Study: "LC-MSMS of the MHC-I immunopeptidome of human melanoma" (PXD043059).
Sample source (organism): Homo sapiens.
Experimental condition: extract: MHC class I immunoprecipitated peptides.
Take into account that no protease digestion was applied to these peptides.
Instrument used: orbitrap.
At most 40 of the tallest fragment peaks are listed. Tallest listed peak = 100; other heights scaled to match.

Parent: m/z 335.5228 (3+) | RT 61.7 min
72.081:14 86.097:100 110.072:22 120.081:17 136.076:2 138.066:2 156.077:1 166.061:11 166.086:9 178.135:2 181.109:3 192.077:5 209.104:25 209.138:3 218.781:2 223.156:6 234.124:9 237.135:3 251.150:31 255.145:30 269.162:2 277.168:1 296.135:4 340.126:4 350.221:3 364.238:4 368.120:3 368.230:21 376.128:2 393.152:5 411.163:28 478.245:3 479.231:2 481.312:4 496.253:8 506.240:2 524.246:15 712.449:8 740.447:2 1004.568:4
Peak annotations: 255.145: y2+; 368.230: y3+; 481.312: y4+; 209.104: b2+; 296.135: b3+; 411.163: b4+; 524.246: b5+; 237.135: y2-H2O+; 350.221: y3-H2O+; 393.152: b4-H2O+; 506.240: b5-H2O+; 181.109: a2+; 496.253: a5+; 223.156: int(LH-CO); 251.150: int(LH); 340.126: int(HSD); 72.081: immonium V; 86.097: immonium L/I; 110.072: immonium H
Putative IDs:
#1 AHSDLILHV (confidence 99%)
Calculated monoisotopic mass: 1003.5451 Da
Bond coverage: 6 of 8
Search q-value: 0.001
Source protein: Putative GTP-binding protein 6 (GTPBP6, O43824)
Protein positions: 373-381
Stretches of unproven order: A1-H2, H8-V9